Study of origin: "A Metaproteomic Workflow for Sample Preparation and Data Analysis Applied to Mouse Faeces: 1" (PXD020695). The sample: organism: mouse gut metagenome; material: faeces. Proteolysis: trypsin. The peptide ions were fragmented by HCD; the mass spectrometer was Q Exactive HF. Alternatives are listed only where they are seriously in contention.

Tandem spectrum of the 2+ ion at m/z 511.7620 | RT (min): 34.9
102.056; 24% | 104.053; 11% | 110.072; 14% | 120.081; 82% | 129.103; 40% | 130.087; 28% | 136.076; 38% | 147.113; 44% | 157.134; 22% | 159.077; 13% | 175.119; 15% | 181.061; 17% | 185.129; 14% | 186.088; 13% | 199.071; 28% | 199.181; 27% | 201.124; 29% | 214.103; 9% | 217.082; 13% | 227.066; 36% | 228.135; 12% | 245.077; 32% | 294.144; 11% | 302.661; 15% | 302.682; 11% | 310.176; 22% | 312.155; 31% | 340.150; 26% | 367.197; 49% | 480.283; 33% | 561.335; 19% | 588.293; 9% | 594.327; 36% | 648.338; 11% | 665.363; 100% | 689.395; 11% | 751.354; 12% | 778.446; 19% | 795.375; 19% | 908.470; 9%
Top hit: EDIANLGYK
Estimated confidence: secure, 99%
PTMs: none | Mass error: +1.4 ppm | Explained intensity: 61% | Bonds covered: 7 of 8 | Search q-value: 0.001
Peaks accounted for:
102.056; 24% a1 | 104.053; 11% unknown | 110.072; 14% unknown | 120.081; 82% unknown | 129.103; 40% y1-18 | 130.087; 28% y1-17 | 136.076; 38% immonium Y | 147.113; 44% y1 | 157.134; 22% int IA-28 | 159.077; 13% unknown | 175.119; 15% unknown | 181.061; 17% unknown | 185.129; 14% int IA | 186.088; 13% int AN | 199.071; 28% unknown | 199.181; 27% unknown | 201.124; 29% unknown | 214.103; 9% unknown | 217.082; 13% a2 | 227.066; 36% b2-18 | 228.135; 12% int NL | 245.077; 32% b2 | 294.144; 11% unknown | 302.661; 15% unknown | 302.682; 11% unknown | 310.176; 22% y2 | 312.155; 31% unknown | 340.150; 26% b3-18 | 367.197; 49% y3 | 480.283; 33% y4 | 561.335; 19% unknown | 588.293; 9% unknown | 594.327; 36% y5 | 648.338; 11% y6-17 | 665.363; 100% y6 | 689.395; 11% unknown | 751.354; 12% unknown | 778.446; 19% y7 | 795.375; 19% unknown | 908.470; 9% unknown